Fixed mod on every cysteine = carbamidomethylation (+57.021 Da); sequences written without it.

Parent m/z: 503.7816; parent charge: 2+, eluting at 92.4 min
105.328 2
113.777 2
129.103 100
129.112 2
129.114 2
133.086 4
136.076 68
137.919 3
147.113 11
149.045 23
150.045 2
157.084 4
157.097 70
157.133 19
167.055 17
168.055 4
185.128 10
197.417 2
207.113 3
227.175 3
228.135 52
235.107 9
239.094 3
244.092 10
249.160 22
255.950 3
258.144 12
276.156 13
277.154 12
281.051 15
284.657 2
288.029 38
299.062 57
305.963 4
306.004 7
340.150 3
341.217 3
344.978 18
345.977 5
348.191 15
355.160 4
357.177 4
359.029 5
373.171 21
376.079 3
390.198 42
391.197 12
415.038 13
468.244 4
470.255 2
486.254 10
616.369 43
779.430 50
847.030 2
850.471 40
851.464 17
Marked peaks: 129.103 (a1) | 157.097 (b1) | 136.076 (Imm-Y) | 228.135 (b2) | 779.430 (y6) | 616.369 (y5) | 390.198 (y3) | 850.471 (y7) | 249.160 (int(YI-CO)) | 373.171 (y3-NH3) | 348.191 (int(AYI)) | 276.156 (y2) | 391.197 (b3) | 277.154 (int(YI)) | 258.144 (y2-H2O) | 147.113 (y1) | 244.092 (int(NE)) | 486.254 (y4-NH3) | 235.107 (int(AY)) | 357.177 (int(LNE)) | 341.217 (int(ILN)) | 207.113 (int(AY-CO)) | 227.175 (int(IL))
Call: (carb)-LAYILNEK (fairly confident)
Precursor mass error: -0.8 ppm
Explained intensity: 67%
Cleavages seen: 6 of 7
Precursor neutral mass: 1005.549 Da

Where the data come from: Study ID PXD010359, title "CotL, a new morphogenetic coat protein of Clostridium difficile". The material is from Clostridioides difficile 630. Conditions of this sample: strain: 630; material: spores; extract: total spore proteins, urea 8 M. Protease: trypsin. Instrument: Q Exactive HF (fragmentation by HCD).